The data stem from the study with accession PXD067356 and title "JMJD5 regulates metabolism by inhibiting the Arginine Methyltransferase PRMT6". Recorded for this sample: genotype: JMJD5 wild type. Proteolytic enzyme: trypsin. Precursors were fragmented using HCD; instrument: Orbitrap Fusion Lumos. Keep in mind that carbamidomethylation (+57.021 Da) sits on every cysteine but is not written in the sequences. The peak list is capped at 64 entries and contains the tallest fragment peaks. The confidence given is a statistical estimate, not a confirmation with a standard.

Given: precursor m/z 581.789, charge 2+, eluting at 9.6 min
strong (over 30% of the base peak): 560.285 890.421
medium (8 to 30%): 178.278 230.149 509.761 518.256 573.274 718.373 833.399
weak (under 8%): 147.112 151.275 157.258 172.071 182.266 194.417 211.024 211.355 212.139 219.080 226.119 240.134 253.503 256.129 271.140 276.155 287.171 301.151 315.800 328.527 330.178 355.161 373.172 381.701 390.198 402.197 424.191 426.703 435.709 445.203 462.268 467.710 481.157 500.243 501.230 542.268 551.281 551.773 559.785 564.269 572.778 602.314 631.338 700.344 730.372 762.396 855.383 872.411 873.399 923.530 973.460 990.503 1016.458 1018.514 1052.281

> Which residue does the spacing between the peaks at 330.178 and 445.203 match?
The residue matching the gap of 115.025 is aspartate (D), residue mass 115.027.

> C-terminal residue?
Lysine, written K.

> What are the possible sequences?
[Carbamyl]-TKGDSIQNEK
Match confidence: 85%
Other contenders: none of these [15%]

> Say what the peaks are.
890.421 y8; 509.761 y9++; 718.373 y6; 833.399 y7; 573.274 prec-NH3++; 518.256 y4; 390.198 y3; 147.112 y1; 572.778 prec-H2O++; 872.411 y8-H2O; 873.399 y8-NH3; 631.338 y5; 501.230 y4-NH3; 445.203 b4; 373.172 y3-NH3; 1018.514 y9; 500.243 y4-H2O; 301.151 internal-KGD; 256.129 b2-NH3; 1016.458 b9; 330.178 b3; 276.155 y2

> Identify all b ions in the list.
b3, b4 and b9.

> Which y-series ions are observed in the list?
y1, y2, y3, y4, y5, y6, y7, y8 and y9.